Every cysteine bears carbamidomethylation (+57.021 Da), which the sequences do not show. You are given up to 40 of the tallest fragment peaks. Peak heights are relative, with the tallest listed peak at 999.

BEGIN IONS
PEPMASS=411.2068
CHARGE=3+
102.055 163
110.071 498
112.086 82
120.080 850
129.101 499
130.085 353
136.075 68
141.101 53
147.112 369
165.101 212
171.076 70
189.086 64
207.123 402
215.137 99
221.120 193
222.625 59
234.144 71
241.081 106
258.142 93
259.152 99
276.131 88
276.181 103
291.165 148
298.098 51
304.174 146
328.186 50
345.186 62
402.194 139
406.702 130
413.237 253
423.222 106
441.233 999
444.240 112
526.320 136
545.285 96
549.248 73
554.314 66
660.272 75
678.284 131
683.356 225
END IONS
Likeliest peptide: RFHIEEEGSK (confident)
Chemical formula: C53H82N16O18
Mass error: -0.6 ppm
Source protein: Phosphoglycerate kinase (DASC09_031200, A0AAV5QN90)
Termini: one end was not made by the enzyme
Ion assignments:
m/z 102.055: imm. E
m/z 110.071: imm. H
m/z 112.086: imm. R-NH3
m/z 120.080: imm. F
m/z 129.101: y1-H2O
m/z 130.085: y1-NH3
m/z 147.112: y1
m/z 221.120: b3++
m/z 234.144: y2
m/z 276.181: a2
m/z 291.165: y3
m/z 304.174: b2
m/z 402.194: y4-H2O
m/z 406.702: b6++
m/z 413.237: a3
m/z 423.222: b3-H2O
m/z 441.233: b3
m/z 526.320: a4
m/z 549.248: y5
m/z 554.314: b4
m/z 660.272: y6-H2O
m/z 678.284: y6
m/z 683.356: b5

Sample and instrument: Species of origin: Saccharomycopsis capsularis. Sample details: strain: CBS5638; material: cells; time: 3 days (vegetative growth); medium: YPD agar. Enzyme: trypsin. Acquisition was done on Q Exactive. Where isotope peaks gave a fragment's charge, it was converted to its singly charged m/z.